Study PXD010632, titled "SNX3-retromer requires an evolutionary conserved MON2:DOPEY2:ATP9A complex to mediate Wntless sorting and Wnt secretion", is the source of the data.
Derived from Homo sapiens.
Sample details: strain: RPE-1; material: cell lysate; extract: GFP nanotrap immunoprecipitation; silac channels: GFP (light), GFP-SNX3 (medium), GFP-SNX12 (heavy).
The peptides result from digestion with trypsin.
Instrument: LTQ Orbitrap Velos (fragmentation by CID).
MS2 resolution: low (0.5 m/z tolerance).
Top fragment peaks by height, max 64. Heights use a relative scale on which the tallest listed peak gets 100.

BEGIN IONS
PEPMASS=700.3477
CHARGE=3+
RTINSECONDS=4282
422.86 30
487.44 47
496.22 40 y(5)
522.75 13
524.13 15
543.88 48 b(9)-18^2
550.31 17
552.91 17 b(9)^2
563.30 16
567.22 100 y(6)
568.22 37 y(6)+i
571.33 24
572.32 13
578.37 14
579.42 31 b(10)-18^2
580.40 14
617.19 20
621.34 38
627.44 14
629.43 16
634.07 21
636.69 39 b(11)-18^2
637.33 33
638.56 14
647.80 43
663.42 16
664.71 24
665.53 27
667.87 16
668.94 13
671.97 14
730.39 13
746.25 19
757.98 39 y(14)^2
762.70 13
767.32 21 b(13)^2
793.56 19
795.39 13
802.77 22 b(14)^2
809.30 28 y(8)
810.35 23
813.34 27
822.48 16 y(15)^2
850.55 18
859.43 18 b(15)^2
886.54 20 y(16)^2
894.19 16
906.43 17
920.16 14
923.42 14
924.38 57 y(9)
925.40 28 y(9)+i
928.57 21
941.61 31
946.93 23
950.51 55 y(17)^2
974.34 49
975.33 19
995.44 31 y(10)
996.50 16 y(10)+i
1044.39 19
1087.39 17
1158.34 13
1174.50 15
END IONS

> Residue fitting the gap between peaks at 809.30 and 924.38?
Gap 115.08: aspartate (D), residue mass 115.03.

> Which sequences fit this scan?
#1 QAQQER[Label:13C(6)]DELADEIANSSGK[Label:2H(4)] [99%]

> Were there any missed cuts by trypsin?
Missed sites: 0.